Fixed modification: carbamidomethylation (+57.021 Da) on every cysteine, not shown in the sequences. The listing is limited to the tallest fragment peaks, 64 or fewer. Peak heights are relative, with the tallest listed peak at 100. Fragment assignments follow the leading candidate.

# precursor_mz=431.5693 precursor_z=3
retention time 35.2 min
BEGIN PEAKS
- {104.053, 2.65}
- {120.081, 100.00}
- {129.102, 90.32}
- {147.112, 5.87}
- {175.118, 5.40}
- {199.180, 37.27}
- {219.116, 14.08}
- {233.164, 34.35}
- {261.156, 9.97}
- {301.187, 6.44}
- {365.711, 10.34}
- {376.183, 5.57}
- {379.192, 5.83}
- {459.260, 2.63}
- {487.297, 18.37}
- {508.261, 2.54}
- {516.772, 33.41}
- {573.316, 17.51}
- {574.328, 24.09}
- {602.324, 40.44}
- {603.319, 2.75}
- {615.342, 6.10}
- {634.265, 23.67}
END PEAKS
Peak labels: imm F 120.08; y1-H2O 129.10; y1 147.11; a2 233.16; b2 261.16; b3 376.18; y8++ 459.26; y4 487.30; y9-NH3++ 508.26; y9++ 516.77; y10++ 573.32; y5 574.33
Candidates, best first:
1. FLDTNKSPSRK	very strong
Chemical formula: C56H93N17O18 | Theoretical neutral mass: 1291.6884 Da | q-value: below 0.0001 | Source protein: Isocitrate dehydrogenase [NADP] (idh, Q88FS1) | Position in protein: 641-651

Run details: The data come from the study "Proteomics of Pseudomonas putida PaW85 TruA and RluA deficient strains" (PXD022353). The biological material was derived from Pseudomonas putida KT2440. The sample: strain: PaW85 (KT2440 isogenic); material: whole cells; genotype: rluA deletion; medium: M9 glucose + casamino acids; time: mid-log phase. Cleavage enzyme: trypsin. Measurements were performed with LTQ Orbitrap XL as the instrument.